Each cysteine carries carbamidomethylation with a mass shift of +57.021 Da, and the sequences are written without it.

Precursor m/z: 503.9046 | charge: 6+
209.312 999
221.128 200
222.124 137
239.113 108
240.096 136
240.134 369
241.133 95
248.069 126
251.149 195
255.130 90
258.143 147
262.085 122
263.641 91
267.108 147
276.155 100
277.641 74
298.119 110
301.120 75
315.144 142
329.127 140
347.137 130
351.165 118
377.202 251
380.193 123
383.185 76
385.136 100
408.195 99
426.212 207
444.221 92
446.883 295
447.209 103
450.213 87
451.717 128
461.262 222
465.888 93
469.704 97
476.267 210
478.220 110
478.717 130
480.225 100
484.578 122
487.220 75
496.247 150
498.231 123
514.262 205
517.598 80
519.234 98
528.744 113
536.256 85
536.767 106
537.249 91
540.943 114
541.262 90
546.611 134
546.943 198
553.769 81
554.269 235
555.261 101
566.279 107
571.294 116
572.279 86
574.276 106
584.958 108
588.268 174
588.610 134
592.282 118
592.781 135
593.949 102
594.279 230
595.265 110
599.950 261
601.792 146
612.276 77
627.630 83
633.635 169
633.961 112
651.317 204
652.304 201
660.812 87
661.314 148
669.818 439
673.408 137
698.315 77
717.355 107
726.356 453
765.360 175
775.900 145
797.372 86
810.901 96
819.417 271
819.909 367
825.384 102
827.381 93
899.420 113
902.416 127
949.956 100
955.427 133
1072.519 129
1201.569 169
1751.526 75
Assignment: EKWQQGN[Deamidated]TFTCSVLHEGLHNHHTEK (weak); alternatively EKWQQ[Deamidated]GNTFTCSVLHEGLHNHHTEK (weak)
Peak labels under the best match: 239.113 internal HT | 240.134 b2-H2O | 241.133 b2-H2O iso1 | 248.069 internal CS | 251.149 internal LH | 258.143 b2 | 262.085 internal TC | 267.108 internal HE | 276.155 y2 | 277.641 b4-H2O^2 | 315.144 internal WQ | 329.127 internal CSV-H2O | 347.137 internal CSV | 377.202 y3 | 380.193 internal LHE | 383.185 y6^2 | 426.212 b3-H2O | 444.221 b3 | 446.883 y11^3 | 451.717 y7^2 | 478.220 b8-H2O^2 | 478.717 b8-NH3^2 | 484.578 y12^3 | 487.220 b8^2 | 496.247 y4-H2O | 514.262 y4 | 517.598 y13^3 | 536.767 y9^2 | 546.611 y14^3 | 546.943 y14^3 iso1 | 554.269 b4-H2O | 555.261 b4-NH3 | 571.294 internal KWQQ | 572.279 b4 | 592.282 y10-H2O^2 | 592.781 y10-NH3^2 | 599.950 y15^3 | 633.635 y16^3 | 633.961 y16^3 iso1 | 651.317 y5 | 660.812 y11-H2O^2 | 661.314 y11-NH3^2 | 669.818 y11^2 | 717.355 y12-H2O^2 | 726.356 y12^2 | 765.360 y6 | 775.900 y13^2 | 810.901 y14-NH3^2 | 819.417 y14^2 | 819.909 y14^2 iso1 | 899.420 y15^2 | 902.416 y7 | 949.956 y16^2 | 955.427 b8-H2O | 1072.519 y9 | 1201.569 y10

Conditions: Organism(s): Plasmodium berghei anka. The sample: strain: ANKA; extract: immunoprecipitation (on-bead digest). Tandem mass spectra were obtained on Q Exactive HF.